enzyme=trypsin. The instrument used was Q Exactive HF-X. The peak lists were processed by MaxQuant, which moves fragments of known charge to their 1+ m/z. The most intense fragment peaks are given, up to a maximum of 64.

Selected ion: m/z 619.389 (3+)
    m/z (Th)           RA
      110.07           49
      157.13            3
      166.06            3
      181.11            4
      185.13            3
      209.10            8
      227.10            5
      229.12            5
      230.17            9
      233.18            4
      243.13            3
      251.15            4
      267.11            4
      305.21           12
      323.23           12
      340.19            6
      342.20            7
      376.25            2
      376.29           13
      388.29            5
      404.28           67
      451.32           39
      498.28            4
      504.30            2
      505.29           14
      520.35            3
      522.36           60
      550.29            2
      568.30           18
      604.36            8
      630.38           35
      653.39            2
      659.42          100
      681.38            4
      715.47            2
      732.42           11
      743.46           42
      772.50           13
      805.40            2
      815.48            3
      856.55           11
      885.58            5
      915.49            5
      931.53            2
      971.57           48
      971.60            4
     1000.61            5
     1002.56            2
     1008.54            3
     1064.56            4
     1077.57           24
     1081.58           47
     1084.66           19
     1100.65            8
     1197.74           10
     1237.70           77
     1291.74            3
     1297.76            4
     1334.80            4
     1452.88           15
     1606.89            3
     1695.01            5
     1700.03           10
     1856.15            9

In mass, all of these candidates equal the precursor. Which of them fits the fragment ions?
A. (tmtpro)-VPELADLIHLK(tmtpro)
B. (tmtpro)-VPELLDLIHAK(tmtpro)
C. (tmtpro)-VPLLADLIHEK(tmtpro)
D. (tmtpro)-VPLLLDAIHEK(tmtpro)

(tmtpro)-VPELLDLIHAK(tmtpro), candidate B. How many b and y ions does each candidate match? 5 for A, 15 for B, 3 for C and 3 for D.

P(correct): 0.99
Peak identities: [(110.07, "immonium H"), (181.11, "int(HA-CO)"), (209.10, "int(HA)"), (227.10, "int(PE)"), (229.12, "int(LD)"), (243.13, "int(EL)"), (251.15, "int(IH)"), (305.21, "cleaved tag"), (340.19, "int(PEL)"), (342.20, "int(LLD)"), (376.29, "a1"), (404.28, "b1"), (451.32, "y1"), (522.36, "y2"), (568.30, "int(PELLD)"), (630.38, "b3"), (659.42, "y3"), (681.38, "int(PELLDL)"), (715.47, "a4"), (743.46, "b4"), (772.50, "y4"), (856.55, "b5"), (885.58, "y5"), (971.57, "b6"), (1000.61, "y6"), (1084.66, "b7"), (1197.74, "b8"), (1334.80, "b9"), (1452.88, "y10"), (1856.15, "precursor")]